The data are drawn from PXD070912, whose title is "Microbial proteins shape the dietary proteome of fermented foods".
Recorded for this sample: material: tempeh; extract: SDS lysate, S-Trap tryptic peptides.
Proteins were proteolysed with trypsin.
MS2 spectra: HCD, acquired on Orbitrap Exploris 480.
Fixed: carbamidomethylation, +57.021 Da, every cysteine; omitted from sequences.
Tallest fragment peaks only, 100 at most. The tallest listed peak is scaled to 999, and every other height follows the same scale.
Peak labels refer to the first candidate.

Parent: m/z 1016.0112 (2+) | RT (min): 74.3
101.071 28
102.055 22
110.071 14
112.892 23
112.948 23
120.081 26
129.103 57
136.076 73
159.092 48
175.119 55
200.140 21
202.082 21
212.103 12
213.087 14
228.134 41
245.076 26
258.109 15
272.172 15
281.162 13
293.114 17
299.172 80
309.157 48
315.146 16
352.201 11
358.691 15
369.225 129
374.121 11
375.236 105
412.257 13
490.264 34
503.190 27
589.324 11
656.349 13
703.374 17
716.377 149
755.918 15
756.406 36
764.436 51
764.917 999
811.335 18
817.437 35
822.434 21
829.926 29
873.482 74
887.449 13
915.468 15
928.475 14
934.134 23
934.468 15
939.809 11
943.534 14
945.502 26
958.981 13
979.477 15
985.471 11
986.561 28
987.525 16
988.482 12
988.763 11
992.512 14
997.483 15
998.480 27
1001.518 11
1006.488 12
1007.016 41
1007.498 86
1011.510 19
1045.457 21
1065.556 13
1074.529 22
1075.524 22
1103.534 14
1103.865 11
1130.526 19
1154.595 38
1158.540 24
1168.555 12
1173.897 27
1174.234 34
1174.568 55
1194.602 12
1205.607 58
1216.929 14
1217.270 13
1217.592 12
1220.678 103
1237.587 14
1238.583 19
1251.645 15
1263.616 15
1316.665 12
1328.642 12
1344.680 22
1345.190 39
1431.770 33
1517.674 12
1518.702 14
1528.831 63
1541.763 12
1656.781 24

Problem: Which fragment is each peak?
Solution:
175.119,y1
375.236,y3
490.264,y4
589.324,y5
703.374,y6
873.482,y8
986.561,y9
1220.678,y11
1431.770,y13
1528.831,y14
764.917,y14^2+
822.434,y15^2+
915.468,y16^2+
958.981,y17^2+
202.082,b2
503.190,b4
811.335,b7
1045.457,b9
1158.540,b10
1328.642,b12
1541.763,b14
1656.781,b15
755.918,y14-18^2+
756.406,y14-17^2+
1007.016,precursor-18^2+
1007.498,precursor-17^2+
200.140,internal IN-28
212.103,internal PN
213.087,internal DP
228.134,internal IN
309.157,internal PPN
656.349,internal PPNPHI
110.071,immonium H
159.092,immonium W

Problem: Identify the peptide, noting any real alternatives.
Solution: NSWDPPNPHIGINVN(deam)SIR (prob. 99%)

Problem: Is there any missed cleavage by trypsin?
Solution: No missed cleavages.